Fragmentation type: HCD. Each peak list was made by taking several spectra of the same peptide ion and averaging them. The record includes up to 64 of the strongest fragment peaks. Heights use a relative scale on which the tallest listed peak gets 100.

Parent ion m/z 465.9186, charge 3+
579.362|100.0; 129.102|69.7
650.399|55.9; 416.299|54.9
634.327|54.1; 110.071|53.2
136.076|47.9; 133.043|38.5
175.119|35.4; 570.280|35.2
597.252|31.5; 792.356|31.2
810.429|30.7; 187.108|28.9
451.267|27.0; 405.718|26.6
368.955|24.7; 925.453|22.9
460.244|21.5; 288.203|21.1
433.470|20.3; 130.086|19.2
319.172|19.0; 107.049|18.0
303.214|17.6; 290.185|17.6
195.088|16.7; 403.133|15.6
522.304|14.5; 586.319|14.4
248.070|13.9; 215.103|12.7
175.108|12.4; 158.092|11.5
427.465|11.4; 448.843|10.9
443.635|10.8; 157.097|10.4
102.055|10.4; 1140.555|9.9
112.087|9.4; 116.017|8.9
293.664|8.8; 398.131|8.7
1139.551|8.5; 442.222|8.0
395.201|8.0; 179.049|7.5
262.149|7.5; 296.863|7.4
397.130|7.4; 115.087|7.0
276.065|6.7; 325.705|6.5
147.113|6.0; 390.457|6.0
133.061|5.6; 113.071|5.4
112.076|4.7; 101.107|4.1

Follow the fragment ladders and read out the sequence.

Precursor m/z 465.9186, charge 3+, neutral mass 1394.734 Da.

Take water plus a proton (19.018) as the start and read the y series from the C-terminus:
y1 147.113: +128.095 = K
y2 303.214: +156.101 = R
y3 416.299: +113.085 = L/I
y4 579.362: +163.063 = Y
y5 650.399: +71.037 = A
y(n) 810.429: +160.030 = a gap that could be C + G
y(n) 925.453: +115.024 = D
y(n) 1139.551: +214.098 = a gap that could be D + V
From the end of the y ladder to the whole peptide (MH+): 256.19 = a gap consistent with K + K

From these steps alone: <gap 256.19><gap 214.098>D<gap 160.030>AYLRK. Any L could be I.

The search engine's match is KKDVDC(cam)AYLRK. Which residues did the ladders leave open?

The gap of 256.19 is KK, calculated 256.190.
The gap of 214.098 is DV, calculated 214.095.
The gap of 160.030 is C(cam), calculated 160.031.
Whole peptide: calculated 1394.734 Da, measured 1394.734.

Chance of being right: 99%
Labelled peaks: 101.107 [a1], 112.087 [imm. R-NH3], 129.102 [b2^2], 130.086 [y1-NH3], 133.043 [imm. C(cam)], 136.076 [imm. Y], 147.113 [y1], 187.108 [int. DV-CO], 215.103 [int. DV], 248.070 [int. DC(cam)-CO], 276.065 [int. DC(cam)], 290.185 [y4^2], 293.664 [b5^2], 303.214 [y2], 325.705 [y5^2], 405.718 [y6^2], 416.299 [y3], 460.244 [parent-NH3^3], 570.280 [y9^2], 579.362 [y4], 586.319 [b5], 634.327 [y10^2], 650.399 [y5], 810.429 [y6], 925.453 [y7], 1139.551 [y9], 1140.555 [y9 iso1]